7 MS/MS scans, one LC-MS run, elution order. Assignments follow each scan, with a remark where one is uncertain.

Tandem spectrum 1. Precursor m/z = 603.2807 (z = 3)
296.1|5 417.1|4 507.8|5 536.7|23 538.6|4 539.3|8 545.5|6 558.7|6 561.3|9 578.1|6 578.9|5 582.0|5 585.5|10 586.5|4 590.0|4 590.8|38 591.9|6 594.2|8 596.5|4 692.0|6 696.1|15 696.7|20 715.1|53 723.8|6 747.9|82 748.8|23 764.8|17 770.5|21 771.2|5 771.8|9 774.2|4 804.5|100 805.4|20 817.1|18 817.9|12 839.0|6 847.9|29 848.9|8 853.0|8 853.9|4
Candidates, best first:
* LSLCGEESFGTGSDHIR (90%)
Peaks accounted for: 296.1 = b3-H2O, 417.1 = b4, 536.7 = y15^3+, 696.7 = y13^2+, 747.9 = y14^2+, 804.5 = y15^2+, 847.9 = y16^2+

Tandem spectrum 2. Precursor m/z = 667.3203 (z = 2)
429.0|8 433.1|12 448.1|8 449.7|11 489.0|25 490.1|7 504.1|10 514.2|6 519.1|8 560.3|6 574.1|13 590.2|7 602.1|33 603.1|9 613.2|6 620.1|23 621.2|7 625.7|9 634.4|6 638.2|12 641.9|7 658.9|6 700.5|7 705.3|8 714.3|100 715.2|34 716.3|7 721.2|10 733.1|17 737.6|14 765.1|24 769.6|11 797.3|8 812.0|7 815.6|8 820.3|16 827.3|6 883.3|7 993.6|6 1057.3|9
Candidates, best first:
* EFDDLPLAEQ(+0.98)R (95%)
Peaks accounted for: 433.1 = y3, 489.0 = b4-H2O, 490.1 = b4-H2O iso1, 504.1 = y4, 602.1 = b5-H2O, 603.1 = b5-H2O iso1, 620.1 = b5, 621.2 = b5 iso1, 714.3 = y6, 715.2 = y6 iso1, 827.3 = y7, 883.3 = b8-H2O, 1057.3 = y9

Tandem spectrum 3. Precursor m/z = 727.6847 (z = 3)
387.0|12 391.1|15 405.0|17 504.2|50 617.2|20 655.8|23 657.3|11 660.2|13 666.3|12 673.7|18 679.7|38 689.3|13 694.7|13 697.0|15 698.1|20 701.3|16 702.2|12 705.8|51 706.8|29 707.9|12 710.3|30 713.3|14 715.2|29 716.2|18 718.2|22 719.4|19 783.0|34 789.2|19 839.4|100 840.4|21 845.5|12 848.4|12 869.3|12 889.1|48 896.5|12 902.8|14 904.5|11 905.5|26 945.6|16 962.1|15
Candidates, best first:
* YQVITN(+0.98)GGQC(+57.02)EAELIVEEK (55%)
* YQVITNGGQ(+0.98)C(+57.02)EAELIVEEK (30%)
Peaks accounted for (top candidate): 391.1 = b3, 405.0 = y3, 504.2 = y4 or b4, 617.2 = y5, 783.0 = b14^2+, 839.4 = y15^2+ or b15^2+, 889.1 = b16^2+, 945.6 = y17^2+

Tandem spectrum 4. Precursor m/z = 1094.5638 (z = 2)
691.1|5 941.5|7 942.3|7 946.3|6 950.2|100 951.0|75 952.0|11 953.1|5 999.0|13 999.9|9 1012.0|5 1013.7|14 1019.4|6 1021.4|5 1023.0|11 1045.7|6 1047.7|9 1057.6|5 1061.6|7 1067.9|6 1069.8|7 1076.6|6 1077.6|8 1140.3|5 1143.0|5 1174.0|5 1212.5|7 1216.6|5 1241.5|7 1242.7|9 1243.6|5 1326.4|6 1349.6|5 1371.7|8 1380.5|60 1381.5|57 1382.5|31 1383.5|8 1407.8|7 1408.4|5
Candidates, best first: unassigned

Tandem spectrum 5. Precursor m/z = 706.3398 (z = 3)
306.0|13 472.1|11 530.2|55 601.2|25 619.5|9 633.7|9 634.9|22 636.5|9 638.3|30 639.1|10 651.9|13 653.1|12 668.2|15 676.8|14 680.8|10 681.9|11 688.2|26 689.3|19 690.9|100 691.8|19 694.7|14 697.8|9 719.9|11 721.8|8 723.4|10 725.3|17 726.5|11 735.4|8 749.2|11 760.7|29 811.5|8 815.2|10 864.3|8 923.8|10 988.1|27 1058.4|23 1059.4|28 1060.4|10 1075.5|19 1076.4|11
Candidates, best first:
* AAEEFHPYIPFFATFDSK (90%)
Peaks accounted for: 530.2 = y9^2+ or b9^2+, 651.9 = b11^2+, 668.2 = y6 or y11^2+, 725.3 = b12^2+, 760.7 = b13^2+, 811.5 = b14^2+, 815.2 = y7, 923.8 = y15^2+, 988.1 = y16^2+, 1058.4 = b9, 1059.4 = y9, 1060.4 = y9 iso1

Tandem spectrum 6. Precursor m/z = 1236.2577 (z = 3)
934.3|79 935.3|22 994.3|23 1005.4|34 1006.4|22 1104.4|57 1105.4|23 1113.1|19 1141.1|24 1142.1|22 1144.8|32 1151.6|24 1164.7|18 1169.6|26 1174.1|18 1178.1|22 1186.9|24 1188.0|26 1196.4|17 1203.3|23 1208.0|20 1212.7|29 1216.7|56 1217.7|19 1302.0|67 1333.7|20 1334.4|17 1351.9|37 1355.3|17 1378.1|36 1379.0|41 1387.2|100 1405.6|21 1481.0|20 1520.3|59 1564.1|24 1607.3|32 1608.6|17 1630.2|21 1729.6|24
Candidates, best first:
* DSYGASSPWCDYQLRPNFTIAMVVAPELFTAEK (90%)
Peaks accounted for: 934.3 = y8, 935.3 = y8 iso1, 1005.4 = y9, 1006.4 = y9 iso1, 1104.4 = y10, 1105.4 = y10 iso1, 1151.6 = b20^2+, 1178.1 = b21-H2O^2+, 1186.9 = b21^2+, 1188.0 = y21^2+, 1203.3 = y11, 1302.0 = b23^2+, 1334.4 = y12, 1351.9 = b24^2+, 1379.0 = y24^2+, 1387.2 = b25^2+, 1405.6 = y13, 1520.3 = y26^2+, 1564.1 = y27^2+, 1607.3 = y28^2+, 1630.2 = b29^2+, 1729.6 = b15

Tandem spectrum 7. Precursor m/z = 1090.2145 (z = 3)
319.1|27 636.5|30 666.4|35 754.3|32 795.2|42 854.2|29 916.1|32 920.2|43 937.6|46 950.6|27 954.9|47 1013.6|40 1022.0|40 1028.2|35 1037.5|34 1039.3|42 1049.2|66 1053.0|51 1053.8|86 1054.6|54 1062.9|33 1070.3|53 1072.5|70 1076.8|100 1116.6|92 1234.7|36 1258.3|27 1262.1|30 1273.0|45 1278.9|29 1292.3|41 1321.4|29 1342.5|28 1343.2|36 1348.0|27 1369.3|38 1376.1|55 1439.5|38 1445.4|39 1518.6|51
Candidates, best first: none found

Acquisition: Protease used: trypsin. Fragmentation = CID. Low-resolution MS/MS; allow 0.5 m/z on fragment masses.